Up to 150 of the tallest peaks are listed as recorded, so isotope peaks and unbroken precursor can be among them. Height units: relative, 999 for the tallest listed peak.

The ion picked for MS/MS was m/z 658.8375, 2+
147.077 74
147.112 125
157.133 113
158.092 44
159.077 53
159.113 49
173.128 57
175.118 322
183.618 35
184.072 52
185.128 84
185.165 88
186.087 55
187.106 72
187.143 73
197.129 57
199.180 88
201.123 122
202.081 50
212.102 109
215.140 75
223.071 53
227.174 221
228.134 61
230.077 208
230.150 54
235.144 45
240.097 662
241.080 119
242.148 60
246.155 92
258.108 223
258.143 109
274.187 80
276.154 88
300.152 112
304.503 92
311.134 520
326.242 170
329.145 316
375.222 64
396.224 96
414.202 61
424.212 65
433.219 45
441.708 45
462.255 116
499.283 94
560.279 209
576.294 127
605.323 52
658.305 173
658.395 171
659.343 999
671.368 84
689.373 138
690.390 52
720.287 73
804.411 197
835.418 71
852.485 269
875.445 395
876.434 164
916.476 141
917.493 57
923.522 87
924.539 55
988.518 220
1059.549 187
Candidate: EQALADLNSVEK
ID confidence: almost certain
Formula: C55H93N15O22 | Monoisotopic mass: 1315.6620 Da | Matched intensity: 42% | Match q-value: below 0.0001 | From protein: Transforming acidic coiled-coil-containing protein 2 (TACC2, O95359) | Position in protein: 2819-2830 | Protein's organism: Homo sapiens | Residues the ladder does not order: E1-Q2
Assignments:
147.112	y1
157.133	int AL-CO
159.113	int SV-CO
184.072	int NS-H2O
185.128	int AL
187.106	int SV
202.081	int NS
228.134	int LN
240.097	b2-H2O
241.080	b2-NH3
258.108	b2
258.143	y2-H2O
276.154	y2
311.134	b3-H2O
329.145	b3
375.222	y3
462.255	y4
576.294	y5
671.368	y6-H2O
689.373	y6
804.411	y7
875.445	y8
988.518	y9

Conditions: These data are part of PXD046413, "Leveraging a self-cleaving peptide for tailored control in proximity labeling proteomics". Sample species: Homo sapiens. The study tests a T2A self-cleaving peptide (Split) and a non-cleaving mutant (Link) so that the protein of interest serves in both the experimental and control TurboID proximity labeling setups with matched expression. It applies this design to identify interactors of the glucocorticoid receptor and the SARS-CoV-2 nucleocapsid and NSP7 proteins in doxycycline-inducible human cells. Protease: trypsin. Measurements were performed with Q Exactive HF as the instrument. These are deconvoluted peaks, so an ion of higher charge, the precursor included, can appear at its 1+ m/z.